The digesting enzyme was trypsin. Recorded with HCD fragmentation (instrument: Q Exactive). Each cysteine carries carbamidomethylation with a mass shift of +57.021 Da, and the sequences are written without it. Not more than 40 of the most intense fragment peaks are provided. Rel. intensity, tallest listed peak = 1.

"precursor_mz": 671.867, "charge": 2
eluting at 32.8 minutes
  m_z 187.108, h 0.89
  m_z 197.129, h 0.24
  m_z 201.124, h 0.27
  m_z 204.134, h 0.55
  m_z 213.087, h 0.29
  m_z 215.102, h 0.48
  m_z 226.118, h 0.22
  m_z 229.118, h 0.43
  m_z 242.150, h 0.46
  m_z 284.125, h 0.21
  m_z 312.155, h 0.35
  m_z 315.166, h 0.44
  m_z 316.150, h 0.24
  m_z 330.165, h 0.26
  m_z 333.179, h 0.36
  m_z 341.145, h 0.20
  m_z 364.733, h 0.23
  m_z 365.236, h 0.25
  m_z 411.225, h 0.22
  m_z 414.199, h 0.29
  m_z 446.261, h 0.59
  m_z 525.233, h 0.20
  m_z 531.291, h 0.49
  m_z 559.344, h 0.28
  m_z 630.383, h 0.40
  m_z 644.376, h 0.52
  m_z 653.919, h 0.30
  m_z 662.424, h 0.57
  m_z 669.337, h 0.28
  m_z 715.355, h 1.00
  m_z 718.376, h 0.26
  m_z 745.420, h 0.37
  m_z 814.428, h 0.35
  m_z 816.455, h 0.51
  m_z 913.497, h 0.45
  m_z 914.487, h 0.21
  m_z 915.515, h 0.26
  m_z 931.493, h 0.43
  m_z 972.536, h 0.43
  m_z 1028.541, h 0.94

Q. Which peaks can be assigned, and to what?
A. y2-NH3 at 187.108 | y2 at 204.134 | b3 at 242.150 | y3-H2O at 315.166 | y3-NH3 at 316.150 | y3 at 333.179 | y4 at 446.261 | y5 at 559.344 | y6 at 630.383 | y9 at 915.515 | y10 at 972.536

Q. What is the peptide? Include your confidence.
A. LGAEGGEVAIIEGK
Chance of being right: 99%